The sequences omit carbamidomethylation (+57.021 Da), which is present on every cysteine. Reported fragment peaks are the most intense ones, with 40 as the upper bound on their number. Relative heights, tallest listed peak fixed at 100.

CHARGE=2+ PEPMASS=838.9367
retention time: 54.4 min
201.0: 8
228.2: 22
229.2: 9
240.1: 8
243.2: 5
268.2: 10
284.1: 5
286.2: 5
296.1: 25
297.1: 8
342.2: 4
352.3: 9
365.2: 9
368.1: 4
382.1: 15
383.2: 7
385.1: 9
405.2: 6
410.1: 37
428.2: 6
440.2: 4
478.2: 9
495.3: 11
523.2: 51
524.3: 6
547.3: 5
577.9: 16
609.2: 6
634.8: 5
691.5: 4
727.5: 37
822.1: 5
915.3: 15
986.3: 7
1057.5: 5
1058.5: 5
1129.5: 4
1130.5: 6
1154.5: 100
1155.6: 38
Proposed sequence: [Gln->pyro-Glu]-QAINIPAAGMPGGMPIR
Estimated confidence: 99%
Other possibilities: none in contention
Theoretical neutral mass: 1675.8538 Da
Intensity explained: 71%
Species: Bacillus subtilis
Residues whose order the peaks leave open: Q1-I3, G9-M10, P11-M14, P15-R17
Explained peaks:
y12: 1154.5
b5: 523.2
y12 M+1: 1155.6
b4: 410.1
y7: 727.5
b3: 296.1
y12²⁺: 577.9
y9: 915.3
a4: 382.1
a5: 495.3
a3: 268.2
y3: 385.1
y10: 986.3
b5 M+1: 524.3
y13²⁺: 634.8
y11: 1057.5
y3-NH3: 368.1

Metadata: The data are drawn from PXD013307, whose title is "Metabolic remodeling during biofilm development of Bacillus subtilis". The specimen is from Bacillus subtilis subsp. subtilis NCIB 3610 = ATCC 6051 = DSM 10. Recorded for this sample: strain: NCIB 3610; material: pellicle biofilm cells; time: 28 h. Protein digestion was performed with trypsin. Ions fragmented via HCD. Fragments were measured at unit resolution, so match them within 0.5 m/z.